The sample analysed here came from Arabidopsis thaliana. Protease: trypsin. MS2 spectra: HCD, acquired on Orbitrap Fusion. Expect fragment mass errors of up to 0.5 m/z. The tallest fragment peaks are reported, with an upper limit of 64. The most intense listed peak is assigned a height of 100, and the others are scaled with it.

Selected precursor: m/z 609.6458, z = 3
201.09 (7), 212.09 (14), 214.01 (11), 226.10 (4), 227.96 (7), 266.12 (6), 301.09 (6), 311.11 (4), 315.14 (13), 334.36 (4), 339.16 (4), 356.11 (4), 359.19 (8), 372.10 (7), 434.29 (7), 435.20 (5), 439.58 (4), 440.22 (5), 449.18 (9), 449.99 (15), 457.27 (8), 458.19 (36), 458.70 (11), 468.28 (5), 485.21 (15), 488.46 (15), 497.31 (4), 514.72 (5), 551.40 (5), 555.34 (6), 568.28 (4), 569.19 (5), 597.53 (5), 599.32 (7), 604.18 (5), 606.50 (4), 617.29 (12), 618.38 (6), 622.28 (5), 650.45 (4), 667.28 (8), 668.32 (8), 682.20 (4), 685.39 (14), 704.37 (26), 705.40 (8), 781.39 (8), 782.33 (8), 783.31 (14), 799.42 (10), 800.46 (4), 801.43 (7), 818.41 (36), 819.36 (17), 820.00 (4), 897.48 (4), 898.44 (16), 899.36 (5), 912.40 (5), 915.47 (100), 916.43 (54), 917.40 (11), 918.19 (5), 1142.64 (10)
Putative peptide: AGENITVNLPNSEEAIR
Confidence: almost certain, 99%
Modifications: none
Formula: C76H127N23O29
Precursor mass error: -0.8 ppm
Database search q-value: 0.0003
Observed mass: 1825.916 Da
Order taken from the database: A1-N4, T6-V7, A15-R17
Fragment ions:
- y3+, 359.19
- b4+, 372.10
- y8-H2O++, 449.18
- y8++, 458.19
- b5-NH3+, 468.28
- b5+, 485.21
- y4+, 488.46
- y9++, 514.72
- b6-H2O+, 568.28
- y5-H2O+, 599.32
- y5+, 617.29
- b7-H2O+, 667.28
- b7+, 685.39
- y6+, 704.37
- y6+ 13C, 705.40
- b8-H2O+, 781.39
- b8+, 799.42
- y7-NH3+, 801.43
- y7+, 818.41
- y7+ 13C, 819.36
- y8-H2O+, 897.48
- y8-NH3+, 898.44
- y8-NH3+ 13C, 899.36
- b9+, 912.40
- y8+, 915.47
- y8+ 13C, 916.43
- y10+, 1142.64